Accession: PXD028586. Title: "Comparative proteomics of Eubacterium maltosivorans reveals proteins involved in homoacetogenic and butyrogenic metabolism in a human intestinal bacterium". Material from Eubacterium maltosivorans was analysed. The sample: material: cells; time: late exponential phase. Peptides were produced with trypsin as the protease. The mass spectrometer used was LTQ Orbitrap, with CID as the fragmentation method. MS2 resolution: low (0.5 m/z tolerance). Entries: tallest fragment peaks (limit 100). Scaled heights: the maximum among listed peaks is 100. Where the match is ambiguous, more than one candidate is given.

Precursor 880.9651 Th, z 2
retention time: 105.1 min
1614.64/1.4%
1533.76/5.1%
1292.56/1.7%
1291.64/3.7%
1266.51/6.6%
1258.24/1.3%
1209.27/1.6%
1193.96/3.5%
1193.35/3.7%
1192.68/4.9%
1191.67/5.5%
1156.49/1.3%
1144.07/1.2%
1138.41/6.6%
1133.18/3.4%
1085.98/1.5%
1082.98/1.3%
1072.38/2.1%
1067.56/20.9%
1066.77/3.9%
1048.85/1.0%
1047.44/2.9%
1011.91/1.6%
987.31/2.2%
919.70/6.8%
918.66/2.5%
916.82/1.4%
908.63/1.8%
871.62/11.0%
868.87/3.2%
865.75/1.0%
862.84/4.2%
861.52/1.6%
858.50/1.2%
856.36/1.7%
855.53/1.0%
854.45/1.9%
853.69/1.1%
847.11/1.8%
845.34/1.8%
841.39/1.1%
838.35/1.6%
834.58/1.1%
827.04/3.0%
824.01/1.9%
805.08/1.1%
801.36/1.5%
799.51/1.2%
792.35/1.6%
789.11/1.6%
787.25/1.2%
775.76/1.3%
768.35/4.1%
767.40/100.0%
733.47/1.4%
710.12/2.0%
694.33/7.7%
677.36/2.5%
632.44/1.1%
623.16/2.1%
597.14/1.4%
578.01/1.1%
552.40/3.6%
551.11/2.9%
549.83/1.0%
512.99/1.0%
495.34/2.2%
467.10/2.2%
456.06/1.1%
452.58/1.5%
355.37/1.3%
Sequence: NIPGLGAAPESPIYFSK
ID confidence: almost certain
Runners-up: -
Modifications: none
Calculated monoisotopic mass: 1759.9145 Da
Error: +0.7 ppm
Matched intensity: 60%
Backbone bonds with an ion: 5 of 16
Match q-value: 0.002
Species: Eubacterium maltosivorans
Measured neutral mass: 1759.916 Da
Peak annotations: 1067.56 y9, 1138.41 y10, 1266.51 y12, 1533.76 y15, 767.40 y15++, 495.34 b5, 552.40 b6, 623.16 b7, 694.33 b8, 1191.67 y11-H2O, 677.36 b8-NH3, 467.10 a5, 871.62 prec-H2O++